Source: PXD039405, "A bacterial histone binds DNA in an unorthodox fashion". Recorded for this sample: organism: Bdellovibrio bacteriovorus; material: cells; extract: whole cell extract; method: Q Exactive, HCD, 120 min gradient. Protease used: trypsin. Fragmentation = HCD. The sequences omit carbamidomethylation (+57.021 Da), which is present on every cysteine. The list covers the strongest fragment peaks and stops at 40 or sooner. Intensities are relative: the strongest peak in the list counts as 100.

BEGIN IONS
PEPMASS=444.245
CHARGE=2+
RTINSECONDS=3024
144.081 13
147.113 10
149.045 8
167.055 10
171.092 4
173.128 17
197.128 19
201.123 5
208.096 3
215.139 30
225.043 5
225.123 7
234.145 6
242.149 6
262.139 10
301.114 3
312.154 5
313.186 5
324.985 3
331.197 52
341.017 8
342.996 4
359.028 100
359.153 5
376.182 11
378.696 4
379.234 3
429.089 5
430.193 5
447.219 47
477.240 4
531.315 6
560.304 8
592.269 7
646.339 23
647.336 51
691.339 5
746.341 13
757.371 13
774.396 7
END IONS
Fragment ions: 147.113: y1; 234.145: y2; 331.197: y3; 531.315: y5; 646.339: y6; 774.396: y7; 242.149: b2; 313.186: y3-H2O; 757.371: y7-NH3; 378.696: y7-H2O^2+; 225.123: b2-NH3
Possible sequences:
1) LQDSLPSK (0.99)
Bonds covered: 6 of 7; Precursor neutral mass: 886.475 Da
Likely co-fragmented peptide: EISIANDK, charge 2, m/z 445.23; its peaks: 262.139: y2; 376.182: y3; 447.219: y4; 560.304: y5; 647.336: y6